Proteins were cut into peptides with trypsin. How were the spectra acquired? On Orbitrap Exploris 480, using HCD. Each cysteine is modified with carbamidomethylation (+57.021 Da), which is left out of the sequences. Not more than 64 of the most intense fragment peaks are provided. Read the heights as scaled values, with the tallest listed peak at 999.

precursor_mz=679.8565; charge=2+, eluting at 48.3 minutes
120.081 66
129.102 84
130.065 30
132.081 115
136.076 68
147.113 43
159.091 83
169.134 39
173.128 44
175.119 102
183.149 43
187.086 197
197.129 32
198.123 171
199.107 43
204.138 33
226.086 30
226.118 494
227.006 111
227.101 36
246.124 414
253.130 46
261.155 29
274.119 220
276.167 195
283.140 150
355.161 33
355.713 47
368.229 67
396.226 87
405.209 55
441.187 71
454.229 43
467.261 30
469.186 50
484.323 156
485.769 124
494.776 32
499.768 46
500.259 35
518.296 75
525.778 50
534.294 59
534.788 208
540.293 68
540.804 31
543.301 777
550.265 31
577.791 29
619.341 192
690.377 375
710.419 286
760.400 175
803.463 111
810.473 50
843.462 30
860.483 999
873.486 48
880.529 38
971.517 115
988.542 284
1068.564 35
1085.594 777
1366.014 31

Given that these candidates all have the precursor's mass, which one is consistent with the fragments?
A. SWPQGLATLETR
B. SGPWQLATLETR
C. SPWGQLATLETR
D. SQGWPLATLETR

A (SWPQGLATLETR).

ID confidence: 99%
Marked peaks:
860.483: y8
1085.594: y10
543.301: y10^2+
226.118: PQ internal
246.124: a2
690.377: y6
988.542: y9
274.119: b2
534.788: y10-NH3^2+
276.167: y2
619.341: y5
198.123: PQ-CO internal
283.140: PQG internal
485.769: y9-H2O^2+
971.517: y9-NH3
803.463: y7
175.119: y1
396.226: PQGL internal
159.091: imm W
518.296: y4
534.294: y10-H2O^2+
405.209: y3
1068.564: y10-NH3
494.776: y9^2+
467.261: PQGLA internal
843.462: y8-NH3